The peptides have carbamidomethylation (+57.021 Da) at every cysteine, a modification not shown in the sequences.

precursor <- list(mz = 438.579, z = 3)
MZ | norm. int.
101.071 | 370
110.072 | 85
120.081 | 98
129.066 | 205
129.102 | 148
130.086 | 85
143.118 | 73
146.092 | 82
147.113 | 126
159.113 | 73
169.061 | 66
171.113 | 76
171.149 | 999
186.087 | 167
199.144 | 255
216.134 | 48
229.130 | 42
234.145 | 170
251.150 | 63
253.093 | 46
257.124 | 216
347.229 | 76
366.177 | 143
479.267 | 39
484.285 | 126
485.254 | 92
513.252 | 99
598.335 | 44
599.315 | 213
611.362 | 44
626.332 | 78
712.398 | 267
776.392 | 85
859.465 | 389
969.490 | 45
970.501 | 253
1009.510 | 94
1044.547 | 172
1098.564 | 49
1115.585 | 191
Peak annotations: 147.113 [y1 +K] | 234.145 [y2 +S] | 347.229 [y3 +I] | 484.285 [y4 +H] | 599.315 [y5 +D] | 712.398 [y6 +L] | 859.465 [y7 +F] | 1044.547 [y9 +GQ] | 1115.585 [y10 +A] | 199.144 [b2 +VV] | 129.102 [y1-H2O] | 130.086 [y1-NH3] | 216.134 [y2-H2O] | 970.501 [y8-NH3] | 1098.564 [y10-NH3] | 171.149 [a2] | 129.066 [AG internal] | 143.118 [VA-CO internal] | 171.113 [VA internal] | 186.087 [GQ internal] | 251.150 [HI internal] | 253.093 [DH internal] | 257.124 [AGQ internal] | 366.177 [LDH internal] | 101.071 [Imm-Q] | 110.072 [Imm-H] | 120.081 [Imm-F]
Match: VVAGQFLDHISK
How sure: high
Calculated monoisotopic mass: 1312.7139 Da
Cleavages seen: 9 of 11
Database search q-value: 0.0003
Protein: Uncharacterized protein (NEMVEDRAFT_v1g239950, A7RQD5)
Protein positions: 207-218
Organism: Nematostella vectensis

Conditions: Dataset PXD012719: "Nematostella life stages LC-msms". Sampled organism(s): Nematostella vectensis. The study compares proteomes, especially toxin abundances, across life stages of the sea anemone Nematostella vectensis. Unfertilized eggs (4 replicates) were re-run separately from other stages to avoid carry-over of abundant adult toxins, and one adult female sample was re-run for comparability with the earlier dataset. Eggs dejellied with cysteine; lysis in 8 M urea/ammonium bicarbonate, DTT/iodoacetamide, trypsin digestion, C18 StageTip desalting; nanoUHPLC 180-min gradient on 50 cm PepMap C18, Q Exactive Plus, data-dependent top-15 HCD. Enzyme: trypsin. Note that fragments of known charge are reported as if singly charged.